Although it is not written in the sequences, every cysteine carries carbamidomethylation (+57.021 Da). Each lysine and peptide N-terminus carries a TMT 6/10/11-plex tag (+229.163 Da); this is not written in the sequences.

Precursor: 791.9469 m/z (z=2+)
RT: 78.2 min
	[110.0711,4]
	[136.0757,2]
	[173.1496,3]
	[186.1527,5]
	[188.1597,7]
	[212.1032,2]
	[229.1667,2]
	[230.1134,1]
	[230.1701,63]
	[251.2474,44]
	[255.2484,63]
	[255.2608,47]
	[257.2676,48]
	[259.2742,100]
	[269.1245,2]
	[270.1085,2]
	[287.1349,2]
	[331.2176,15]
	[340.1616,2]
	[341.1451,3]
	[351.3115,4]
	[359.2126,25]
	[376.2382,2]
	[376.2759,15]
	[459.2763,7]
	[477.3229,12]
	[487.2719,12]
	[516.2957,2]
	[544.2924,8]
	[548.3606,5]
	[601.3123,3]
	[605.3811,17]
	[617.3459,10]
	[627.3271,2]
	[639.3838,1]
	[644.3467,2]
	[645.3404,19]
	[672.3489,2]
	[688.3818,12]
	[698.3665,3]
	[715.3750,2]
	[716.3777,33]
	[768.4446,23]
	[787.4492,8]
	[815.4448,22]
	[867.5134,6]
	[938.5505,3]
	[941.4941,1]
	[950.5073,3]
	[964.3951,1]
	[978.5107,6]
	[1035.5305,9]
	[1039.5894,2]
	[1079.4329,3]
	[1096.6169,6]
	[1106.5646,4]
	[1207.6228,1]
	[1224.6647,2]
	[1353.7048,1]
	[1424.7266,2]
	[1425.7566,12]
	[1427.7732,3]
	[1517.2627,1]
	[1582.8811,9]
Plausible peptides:
1. EQGTAVYGATK (very strong)
Modified residues: only the fixed ones; Monoisotopic mass: 1581.8768 Da; Mass error: +1.5 ppm; Matched intensity: 50%; Bonds covered: 10 of 10; Precursor neutral mass: 1581.879 Da
Fragment annotation:
mz,ion
376.2759,y1
477.3229,y2
548.3606,y3
605.3811,y4
768.4446,y5
867.5134,y6
938.5505,y7
1039.5894,y8
1096.6169,y9
359.2126,b1
487.2719,b2
544.2924,b3
645.3404,b4
716.3777,b5
815.4448,b6
978.5107,b7
1035.5305,b8
1106.5646,b9
1207.6228,b10
627.3271,b4-H2O
698.3665,b5-H2O
331.2176,a1
459.2763,a2
516.2957,a3
617.3459,a4
688.3818,a5
787.4492,a6
950.5073,a7
1582.8811,prec
212.1032,int GTA-H2O
230.1134,int GTA
269.1245,int QGT-H2O
287.1349,int QGT
136.0757,Imm-Y
230.1701,whole tag

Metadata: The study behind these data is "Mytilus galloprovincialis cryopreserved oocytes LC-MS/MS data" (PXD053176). The origin of the sample is Mytilus galloprovincialis. Protein cleavage by trypsin. Instrument for these spectra: LTQ Orbitrap Elite.